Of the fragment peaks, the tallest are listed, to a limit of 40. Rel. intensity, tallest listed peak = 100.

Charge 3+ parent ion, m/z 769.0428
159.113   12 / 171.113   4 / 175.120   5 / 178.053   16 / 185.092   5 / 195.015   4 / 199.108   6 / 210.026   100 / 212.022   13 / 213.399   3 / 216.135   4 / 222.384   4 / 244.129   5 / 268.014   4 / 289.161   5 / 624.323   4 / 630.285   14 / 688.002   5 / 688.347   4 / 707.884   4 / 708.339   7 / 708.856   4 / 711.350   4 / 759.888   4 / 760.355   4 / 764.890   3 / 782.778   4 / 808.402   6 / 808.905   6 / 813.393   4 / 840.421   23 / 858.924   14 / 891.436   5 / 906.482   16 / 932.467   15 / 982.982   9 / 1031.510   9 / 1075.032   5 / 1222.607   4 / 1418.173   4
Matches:
1. GVSPTFTSLGSESSKPIPEDGGR (prob. 0.90)
Elemental formula: C98H157N27O37
Calculated monoisotopic mass: 2304.1234 Da
Precursor mass error: -7.3 ppm
Bond coverage: 12 of 22
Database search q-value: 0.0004
Stretches of unproven order: G1-V2, G10-K15, P16-I17, P18-D20
Fragment matches: 175.120 is y_1 +R, 289.161 is y_3 +GG, 630.285 is y_6 +PED, 840.421 is y_8 +PI, 708.339 is y_14^2+, 764.890 is y_15^2+ +L, 808.402 is y_16^2+ +S, 858.924 is y_17^2+ +T, 932.467 is y_18^2+ +F, 982.982 is y_19^2+ +T, 1031.510 is y_20^2+ +P, 1075.032 is y_21^2+ +S, 244.129 is b_3 +GVS, 216.135 is a_3, 808.905 is y_16^2+ M+1

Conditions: The sample was sourced from Arabidopsis thaliana. Proteolytic enzyme: trypsin. For these measurements the instrument was Q Exactive.